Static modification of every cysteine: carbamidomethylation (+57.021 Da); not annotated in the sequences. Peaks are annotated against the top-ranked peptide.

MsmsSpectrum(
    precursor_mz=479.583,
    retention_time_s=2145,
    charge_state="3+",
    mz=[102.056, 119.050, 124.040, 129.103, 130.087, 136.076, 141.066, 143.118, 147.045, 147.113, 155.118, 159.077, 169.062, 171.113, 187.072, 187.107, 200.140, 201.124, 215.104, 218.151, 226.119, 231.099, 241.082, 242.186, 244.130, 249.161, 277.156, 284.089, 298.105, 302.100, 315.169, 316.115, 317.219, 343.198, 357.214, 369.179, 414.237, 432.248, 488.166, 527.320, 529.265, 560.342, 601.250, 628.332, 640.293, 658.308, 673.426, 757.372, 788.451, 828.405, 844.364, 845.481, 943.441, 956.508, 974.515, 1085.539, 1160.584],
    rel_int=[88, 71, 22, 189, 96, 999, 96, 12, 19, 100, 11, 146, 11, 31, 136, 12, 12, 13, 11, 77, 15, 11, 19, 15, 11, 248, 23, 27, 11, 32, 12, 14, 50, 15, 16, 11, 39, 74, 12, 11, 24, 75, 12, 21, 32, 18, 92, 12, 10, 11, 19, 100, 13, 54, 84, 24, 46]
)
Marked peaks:
- y1 +K, 147.113
- y2 +A, 218.151
- y3 +V, 317.219
- y4 +D, 432.248
- y5 +K, 560.342
- y6 +I, 673.426
- y7 +D, 788.451
- y8 +G, 845.481
- y9 +E, 974.515
- y11 +GE, 1160.584
- b2 +YL, 277.156
- y1-H2O, 129.103
- y1-NH3, 130.087
- y2-H2O, 200.140
- y2-NH3, 201.124
- y4-H2O, 414.237
- y9-H2O, 956.508
- y12-H2O++, 628.332
- a2, 249.161
- int LG-CO, 143.118
- int GE-CO, 159.077
- int GE-H2O, 169.062
- int LG, 171.113
- int GE, 187.072
- int DV-CO, 187.107
- int DV, 215.104
- int IK, 242.186
- int KD, 244.130
- int EGD-H2O, 284.089
- int GEE-H2O, 298.105
- int EGD, 302.100
- int GEE, 316.115
- int KDV, 343.198
- int DIK, 357.214
- imm E, 102.056
- imm Y, 136.076
Potential peptides:
#1 YLGEEGDIKDVAK - high, 99%
Molecular formula: C63H101N15O23
Monoisotopic mass: 1435.7195 Da
Share of listed intensity explained: 86%
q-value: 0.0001
Protein match: Large ribosomal subunit protein bL9 (rplI, A0AA87NP64)
Protein positions: 11-23
Observed mass: 1435.727 Da
Order not shown by the fragments: Y1-L2, G3-E4

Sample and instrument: Recorded for this sample: organism: Treponema sp. T19; material: cell pellet. Proteolytic enzyme: trypsin. The mass spectrometer used for acquisition was Q Exactive.